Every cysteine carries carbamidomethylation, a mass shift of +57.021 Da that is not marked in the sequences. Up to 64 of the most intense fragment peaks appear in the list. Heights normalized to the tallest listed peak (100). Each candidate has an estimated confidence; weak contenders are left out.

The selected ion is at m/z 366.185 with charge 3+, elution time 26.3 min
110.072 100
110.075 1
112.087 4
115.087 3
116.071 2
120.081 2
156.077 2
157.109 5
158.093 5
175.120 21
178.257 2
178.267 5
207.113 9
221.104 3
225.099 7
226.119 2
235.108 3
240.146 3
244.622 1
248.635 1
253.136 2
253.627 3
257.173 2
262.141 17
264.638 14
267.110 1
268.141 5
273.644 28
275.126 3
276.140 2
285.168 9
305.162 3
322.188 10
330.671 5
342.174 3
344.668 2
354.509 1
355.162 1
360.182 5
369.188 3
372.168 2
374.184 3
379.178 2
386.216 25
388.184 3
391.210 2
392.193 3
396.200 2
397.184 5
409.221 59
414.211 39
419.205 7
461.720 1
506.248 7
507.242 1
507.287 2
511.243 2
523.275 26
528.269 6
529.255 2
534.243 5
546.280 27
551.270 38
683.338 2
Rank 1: RQEHHSFR
Confidence: confident
Alternative assignments: none
Mods: none; Elemental formula: C46H69N19O13; Theoretical neutral mass: 1095.5322 Da; Share of listed intensity explained: 86%; Bond coverage: 6 of 7; Protein match: Beta-xylosidase protein (xynA, Q2K7F6); Protein positions: 382-389; Protein's organism: Rhizobium etli; Observed mass: 1095.533 Da; Residues the ladder does not order: R1-Q2
Identified fragments: 110.072: imm H, 112.087: imm R-17, 120.081: imm F, 157.109: y1-18, 158.093: y1-17, 175.120: y1, 207.113: internal-SF-28, 225.099: internal-HS, 235.108: internal-SF, 257.173: a2, 264.638: y4-18(2+), 267.110: internal-EH, 268.141: b2-17, 273.644: y4(2+), 275.126: internal-HH, 276.140: b4(2+), 285.168: b2, 305.162: y2-17, 322.188: y2, 342.174: y5(2+), 344.668: b5(2+), 360.182: precursor-18(3+), 372.168: internal-HSF, 379.178: b6-18(2+), 386.216: a3, 388.184: b6(2+), 391.210: y3-18, 392.193: y3-17, 396.200: b3-18, 397.184: b3-17, 409.221: y3, 414.211: b3, 461.720: b7(2+), 523.275: a4, 528.269: y4-18, 529.255: y4-17, 534.243: b4-17, 546.280: y4, 551.270: b4, 683.338: y5

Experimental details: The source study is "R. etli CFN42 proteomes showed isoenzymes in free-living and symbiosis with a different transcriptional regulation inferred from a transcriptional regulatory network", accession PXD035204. Organism: Rhizobium etli CFN 42. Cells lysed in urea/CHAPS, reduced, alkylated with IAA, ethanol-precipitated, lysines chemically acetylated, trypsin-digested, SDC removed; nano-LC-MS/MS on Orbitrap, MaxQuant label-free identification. The sample: strain: CFN42; material: free-living cells; setting: free-living culture; time: 6 h growth; medium: minimal medium with ammonium chloride and succinate. Protein digestion was performed with trypsin. For these measurements the instrument was LTQ and fragmentation was done by HCD.